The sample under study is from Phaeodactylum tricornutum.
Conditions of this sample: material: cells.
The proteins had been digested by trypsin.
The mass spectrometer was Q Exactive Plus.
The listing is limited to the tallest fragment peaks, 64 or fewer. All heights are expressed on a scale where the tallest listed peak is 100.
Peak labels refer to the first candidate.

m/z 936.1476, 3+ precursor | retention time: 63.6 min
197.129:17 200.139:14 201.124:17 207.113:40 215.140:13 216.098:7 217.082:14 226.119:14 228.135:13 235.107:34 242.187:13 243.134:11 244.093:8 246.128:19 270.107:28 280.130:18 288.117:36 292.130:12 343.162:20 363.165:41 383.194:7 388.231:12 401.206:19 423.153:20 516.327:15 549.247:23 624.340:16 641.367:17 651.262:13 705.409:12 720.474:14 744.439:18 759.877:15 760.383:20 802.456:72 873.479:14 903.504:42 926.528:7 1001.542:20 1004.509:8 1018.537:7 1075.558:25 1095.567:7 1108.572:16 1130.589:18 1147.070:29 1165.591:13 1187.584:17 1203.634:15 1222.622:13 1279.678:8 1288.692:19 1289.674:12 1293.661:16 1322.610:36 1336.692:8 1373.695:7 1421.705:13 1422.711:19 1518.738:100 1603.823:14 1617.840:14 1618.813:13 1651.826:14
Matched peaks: 288.117 [b(3)], 1147.070 [y(19)(2+)], 270.107 [b(3)-H2O], 343.162 [int(LDN)], 1001.542 [y(8)], 1422.711 [y(11) M+1], 401.206 [b(4)], 744.439 [y(6)], 1130.589 [y(9)], 1293.661 [y(10)], 1203.634 [y(20)(2+)], 516.327 [y(4)], 873.479 [y(7)], 1421.705 [y(11)], 383.194 [b(4)-H2O]
Possible peptides:
1. ASELLSEANKLTQQYEQELDNVRK (90%)
Formula: C119H196N34O44
Error: +2.3 ppm
Bonds covered: 10 of 23
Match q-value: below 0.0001
Source protein: ATP synthase subunit b', chloroplastic (atpF2, A0T0E8)
Protein positions: 66-89